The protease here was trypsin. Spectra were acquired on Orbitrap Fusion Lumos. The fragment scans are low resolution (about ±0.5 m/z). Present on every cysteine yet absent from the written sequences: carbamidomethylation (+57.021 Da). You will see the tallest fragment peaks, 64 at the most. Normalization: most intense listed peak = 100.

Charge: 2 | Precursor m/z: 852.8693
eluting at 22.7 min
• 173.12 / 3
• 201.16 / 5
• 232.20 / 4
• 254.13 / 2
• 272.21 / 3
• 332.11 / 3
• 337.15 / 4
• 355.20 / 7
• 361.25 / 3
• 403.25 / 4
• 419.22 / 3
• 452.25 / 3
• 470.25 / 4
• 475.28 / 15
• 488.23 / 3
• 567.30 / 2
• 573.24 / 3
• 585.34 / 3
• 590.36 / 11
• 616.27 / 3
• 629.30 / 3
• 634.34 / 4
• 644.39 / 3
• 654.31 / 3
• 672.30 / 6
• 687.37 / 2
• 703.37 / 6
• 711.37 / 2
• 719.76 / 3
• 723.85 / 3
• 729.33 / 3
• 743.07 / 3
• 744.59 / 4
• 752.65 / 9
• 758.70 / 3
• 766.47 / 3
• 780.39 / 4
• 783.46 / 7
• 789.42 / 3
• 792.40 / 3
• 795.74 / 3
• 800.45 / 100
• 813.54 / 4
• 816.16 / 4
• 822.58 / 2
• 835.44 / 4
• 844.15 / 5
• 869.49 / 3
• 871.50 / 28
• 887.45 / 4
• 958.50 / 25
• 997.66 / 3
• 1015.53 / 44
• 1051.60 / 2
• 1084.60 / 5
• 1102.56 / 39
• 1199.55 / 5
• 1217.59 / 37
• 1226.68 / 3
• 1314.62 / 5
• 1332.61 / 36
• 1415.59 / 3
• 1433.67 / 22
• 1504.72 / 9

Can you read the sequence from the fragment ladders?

The 2+ precursor ion, m/z 852.8693, has neutral mass 1703.724 Da.

y ions: C-terminus first, starting mass water plus a proton (19.018):
y2 232.20: +213.18 = a gap that fits G + R, or N + V (order open)
y3 361.25: +129.05 = E
y4 475.28: +114.03 = N
y5 590.36: +115.08 = D
y6 703.37: +113.01 = L/I
y7 800.45: +97.08 = P
y8 871.50: +71.05 = A
y9 958.50: +87.00 = S
y10 1015.53: +57.03 = G
y11 1102.56: +87.03 = S
y12 1217.59: +115.03 = D
y13 1332.61: +115.02 = D
y14 1433.67: +101.06 = T
y15 1504.72: +71.05 = A
Gap between the last y ion and the whole peptide (MH+): 200.01 = a gap that fits A + E, or L/I + S, or T + V (order open)

For the b series, read from the N-terminus and start from a proton (1.007):
b2 201.16: +200.15 = a gap that fits A + E, or L/I + S, or T + V (order open)
b3 272.21: +71.05 = A
b5 488.23: +216.02 = a gap that fits D + T, or E + S (order open)

Putting the steps together: (200.15 Da)ATDDSGSAPLDNE(213.18 Da). This is not a full sequence. Each L may be isoleucine.

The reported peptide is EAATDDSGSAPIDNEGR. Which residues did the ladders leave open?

EA weighs 200.080, for the gap of 200.15.
GR weighs 213.123, for the gap of 213.18.
The peptide's calculated mass is 1703.723 Da.

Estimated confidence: firm
Fragment annotation: 173.12 -> a(2), 201.16 -> b(2), 232.20 -> y(2), 254.13 -> b(3)-H2O, 272.21 -> b(3), 355.20 -> b(4)-H2O, 361.25 -> y(3), 470.25 -> b(5)-H2O, 475.28 -> y(4), 488.23 -> b(5), 573.24 -> y(5)-NH3, 585.34 -> b(6)-H2O, 590.36 -> y(5), 672.30 -> b(7)-H2O, 703.37 -> y(6), 729.33 -> b(8)-H2O, 752.65 -> y(15)++, 783.46 -> y(7)-NH3, 800.45 -> y(7), 871.50 -> y(8), 887.45 -> b(10)-H2O, 958.50 -> y(9), 1015.53 -> y(10), 1084.60 -> y(11)-H2O, 1102.56 -> y(11), 1199.55 -> y(12)-H2O, 1217.59 -> y(12), 1314.62 -> y(13)-H2O, 1332.61 -> y(13), 1415.59 -> y(14)-H2O, 1433.67 -> y(14), 1504.72 -> y(15)